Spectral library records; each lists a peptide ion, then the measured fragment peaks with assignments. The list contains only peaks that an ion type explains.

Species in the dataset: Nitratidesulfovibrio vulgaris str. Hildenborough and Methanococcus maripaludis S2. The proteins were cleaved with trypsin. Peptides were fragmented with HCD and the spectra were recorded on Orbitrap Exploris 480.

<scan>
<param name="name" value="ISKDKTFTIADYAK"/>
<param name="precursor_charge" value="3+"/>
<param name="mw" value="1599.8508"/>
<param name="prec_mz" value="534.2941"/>
<masses>120.081 129.103 130.087 136.076 147.113 173.129 187.145 201.124 215.139 216.135 218.151 244.131 331.161 381.215 444.249 459.257 496.241 567.280 636.828 680.364 700.877 735.391 744.394 781.414 803.433 921.511 928.480 1029.531 1272.657</masses>
<heights>258 1000 184 432 378 250 115 200 91 145 205 86 87 343 88 133 204 725 84 445 263 127 829 382 119 159 226 237 107</heights>
<label>"F immonium" "y1-H2O" "y1-NH3" "Y immonium" "y1" "a2" "int TI-CO" "b2" "int TI" "int SK" "y2" "int KD" "int SKD" "y3" "b4" "int SKDK" "y4" "y5" "y11++" "y6" "y12++" "y13-H2O++" "y13++" "y7" "b7-NH3" "b8" "y8" "y9" "y11"</label>
</scan>
Confidence: 0.99